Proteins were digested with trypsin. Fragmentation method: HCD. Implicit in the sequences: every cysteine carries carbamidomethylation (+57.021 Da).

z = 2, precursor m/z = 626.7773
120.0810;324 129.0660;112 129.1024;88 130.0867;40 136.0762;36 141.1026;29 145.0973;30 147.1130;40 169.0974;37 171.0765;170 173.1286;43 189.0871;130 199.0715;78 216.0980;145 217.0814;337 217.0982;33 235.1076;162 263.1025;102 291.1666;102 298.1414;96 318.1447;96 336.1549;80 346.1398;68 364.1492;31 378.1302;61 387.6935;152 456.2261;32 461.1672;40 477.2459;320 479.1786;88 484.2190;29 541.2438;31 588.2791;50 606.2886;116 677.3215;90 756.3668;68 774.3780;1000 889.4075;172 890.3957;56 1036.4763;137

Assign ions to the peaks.
mz,ion
147.11,y1 +K
291.17,y3 +GS
477.25,y4 +W
606.29,y5 +E
677.32,y6 +A
774.38,y7 +P
387.69,y7 2+
889.41,y8 +D
1036.48,y9 +F
217.08,b2 +TN(+0.98)
364.15,b3 +F
479.18,b4 +D
129.10,y1-H2O
130.09,y1-NH3
588.28,y5-H2O
756.37,y7-H2O
199.07,b2-H2O
346.14,b3-H2O
461.17,b4-H2O
189.09,a2
336.15,a3
141.10,int(PA-CO)
169.10,int(PA)
235.11,int(N(+0.98)F-CO)
263.10,int(N(+0.98)F)
298.14,int(PAE)
378.13,int(N(+0.98)FD)
484.22,int(PAEW)
541.24,int(PAEWG)
120.08,Imm-F

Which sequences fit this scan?
TN(+0.98)FDPAEWGSK
Certainty: secure, 99%
Other candidates: none

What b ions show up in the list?
b2, b3 and b4.